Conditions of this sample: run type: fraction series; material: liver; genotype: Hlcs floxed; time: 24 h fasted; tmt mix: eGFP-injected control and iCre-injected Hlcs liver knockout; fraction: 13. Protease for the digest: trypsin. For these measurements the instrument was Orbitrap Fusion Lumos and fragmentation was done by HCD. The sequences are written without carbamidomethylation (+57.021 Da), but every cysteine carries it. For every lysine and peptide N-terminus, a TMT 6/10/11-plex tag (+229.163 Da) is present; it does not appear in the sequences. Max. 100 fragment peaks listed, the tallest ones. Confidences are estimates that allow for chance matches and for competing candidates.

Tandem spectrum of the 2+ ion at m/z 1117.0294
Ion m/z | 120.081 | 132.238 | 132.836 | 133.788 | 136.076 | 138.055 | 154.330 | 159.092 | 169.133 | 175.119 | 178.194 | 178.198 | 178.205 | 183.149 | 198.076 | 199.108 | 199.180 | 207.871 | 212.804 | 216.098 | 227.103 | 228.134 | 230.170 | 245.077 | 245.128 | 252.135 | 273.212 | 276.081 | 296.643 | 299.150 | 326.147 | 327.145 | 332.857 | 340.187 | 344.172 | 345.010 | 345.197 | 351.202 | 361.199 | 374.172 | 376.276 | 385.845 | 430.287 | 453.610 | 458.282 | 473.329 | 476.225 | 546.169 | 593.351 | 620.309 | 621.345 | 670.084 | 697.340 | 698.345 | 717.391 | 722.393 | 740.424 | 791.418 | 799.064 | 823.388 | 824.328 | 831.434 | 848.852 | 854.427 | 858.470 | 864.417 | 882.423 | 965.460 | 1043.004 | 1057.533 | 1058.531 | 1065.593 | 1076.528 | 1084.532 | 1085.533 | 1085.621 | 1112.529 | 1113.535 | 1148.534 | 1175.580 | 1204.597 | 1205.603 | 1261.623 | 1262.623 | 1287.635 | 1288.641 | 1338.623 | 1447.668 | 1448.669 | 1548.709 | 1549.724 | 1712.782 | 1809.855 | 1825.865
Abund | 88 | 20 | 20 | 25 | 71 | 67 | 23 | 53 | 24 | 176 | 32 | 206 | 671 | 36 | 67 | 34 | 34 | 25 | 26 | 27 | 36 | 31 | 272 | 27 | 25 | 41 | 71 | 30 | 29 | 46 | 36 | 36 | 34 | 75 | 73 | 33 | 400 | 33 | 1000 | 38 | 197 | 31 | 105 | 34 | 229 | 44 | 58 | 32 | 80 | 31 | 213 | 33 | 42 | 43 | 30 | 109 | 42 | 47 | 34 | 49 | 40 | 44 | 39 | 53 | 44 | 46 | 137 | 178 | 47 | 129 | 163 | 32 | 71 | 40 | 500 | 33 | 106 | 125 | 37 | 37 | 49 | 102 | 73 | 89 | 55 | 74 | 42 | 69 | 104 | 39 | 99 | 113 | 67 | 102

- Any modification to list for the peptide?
  Affirmative: oxidation on M6.

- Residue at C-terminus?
  R (arginine).

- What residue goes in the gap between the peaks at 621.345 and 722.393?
  Taking the difference yields 101.048, in agreement with threonine (T), residue mass 101.048.

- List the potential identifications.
  1) DLYTCM[+15.9949]FPELIEDWR | 0.99

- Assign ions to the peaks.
  175.12 → y1
361.20 → y2
476.23 → y3
831.43 → y6
1057.53 → y8
1204.60 → y9
345.20 → b1
458.28 → b2
621.35 → b3
722.39 → b4
882.42 → b5
344.17 → y2-NH3
1287.64 → y10-CH4SO
1447.67 → y11-CH4SO
1548.71 → y12-CH4SO
864.42 → b5-H2O
965.46 → b6-CH4SO
1112.53 → b7-CH4SO
1338.62 → b9-CH4SO
430.29 → a2
593.35 → a3
854.43 → a5
340.19 → internal PEL
374.17 → internal FPE
697.34 → internal PELIED
120.08 → imm. F
136.08 → imm. Y
159.09 → imm. W
230.17 → tag ion
1058.53 → y8 iso1
1113.54 → b7-CH4SO iso1
1288.64 → y10-CH4SO iso1
1448.67 → y11-CH4SO iso1

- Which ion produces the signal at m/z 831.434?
  At m/z 831.434: y6, corresponding to the last 6 residues (LIEDWR), charge 1+.

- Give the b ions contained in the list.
  b1, b2, b3, b4 and b5.

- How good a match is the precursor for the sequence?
  Error in ppm: +0.4 (calculated m/z 1117.0290).